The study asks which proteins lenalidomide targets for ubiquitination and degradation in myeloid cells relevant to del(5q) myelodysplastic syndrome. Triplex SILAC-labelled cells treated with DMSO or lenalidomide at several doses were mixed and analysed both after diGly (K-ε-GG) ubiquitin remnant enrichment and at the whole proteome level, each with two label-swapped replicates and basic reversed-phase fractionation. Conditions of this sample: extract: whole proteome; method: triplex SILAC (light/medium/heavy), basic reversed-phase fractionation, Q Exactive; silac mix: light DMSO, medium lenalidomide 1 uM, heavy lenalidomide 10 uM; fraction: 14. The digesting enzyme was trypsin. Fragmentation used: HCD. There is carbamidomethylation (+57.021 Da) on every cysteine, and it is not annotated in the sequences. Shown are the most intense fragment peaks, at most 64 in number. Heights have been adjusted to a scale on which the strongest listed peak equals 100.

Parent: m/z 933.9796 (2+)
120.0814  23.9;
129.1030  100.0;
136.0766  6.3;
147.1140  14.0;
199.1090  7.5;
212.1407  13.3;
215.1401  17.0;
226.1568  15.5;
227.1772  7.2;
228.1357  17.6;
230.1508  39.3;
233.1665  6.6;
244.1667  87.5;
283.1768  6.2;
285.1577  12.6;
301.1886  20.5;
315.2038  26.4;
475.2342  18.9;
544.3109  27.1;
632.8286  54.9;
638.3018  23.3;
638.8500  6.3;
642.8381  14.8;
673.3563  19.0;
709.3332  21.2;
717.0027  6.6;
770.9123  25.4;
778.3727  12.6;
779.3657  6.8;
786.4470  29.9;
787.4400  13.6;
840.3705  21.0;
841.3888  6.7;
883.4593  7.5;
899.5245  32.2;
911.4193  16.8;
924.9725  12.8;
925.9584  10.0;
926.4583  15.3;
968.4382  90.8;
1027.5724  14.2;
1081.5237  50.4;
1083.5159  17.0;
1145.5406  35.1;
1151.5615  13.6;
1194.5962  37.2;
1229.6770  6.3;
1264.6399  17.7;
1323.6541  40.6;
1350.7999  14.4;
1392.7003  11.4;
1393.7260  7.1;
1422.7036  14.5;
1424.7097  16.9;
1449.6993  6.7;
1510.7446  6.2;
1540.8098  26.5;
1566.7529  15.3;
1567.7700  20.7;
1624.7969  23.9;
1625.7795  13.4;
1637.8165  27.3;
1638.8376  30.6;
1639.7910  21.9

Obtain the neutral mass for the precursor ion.
Applying (m/z − 1.00728) × 2 yields 1865.945 Da.

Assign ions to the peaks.
y1 = 147.11, y2 = 244.17, y3 = 315.20, y4 = 475.23, y5 = 638.30, y6 = 709.33, y7 = 840.37, y8 = 911.42, y9 = 968.44, y10 = 1081.52, y11 = 1194.60, y12 = 1323.65, y13 = 1422.70, y15 = 1566.75, y16 = 1637.82, y17 2+ = 883.46, b2 = 230.15, b3 = 301.19, b6 = 544.31, b7 = 673.36, b8 = 786.45, b9 = 899.52, b11 = 1027.57, b13 = 1229.68, b14 = 1392.70, y1-H2O = 129.10, y2-H2O = 226.16, b2-H2O = 212.14, b3-H2O = 283.18, precursor-H2O 2+ = 924.97, int. LL = 227.18, imm. Y = 136.08

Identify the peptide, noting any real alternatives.
* TKAGSVELLGAMAYCAPK 99%

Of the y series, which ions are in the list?
y1, y2, y3, y4, y5, y6, y7, y8, y9, y10, y11, y12, y13, y15, y16 and y17.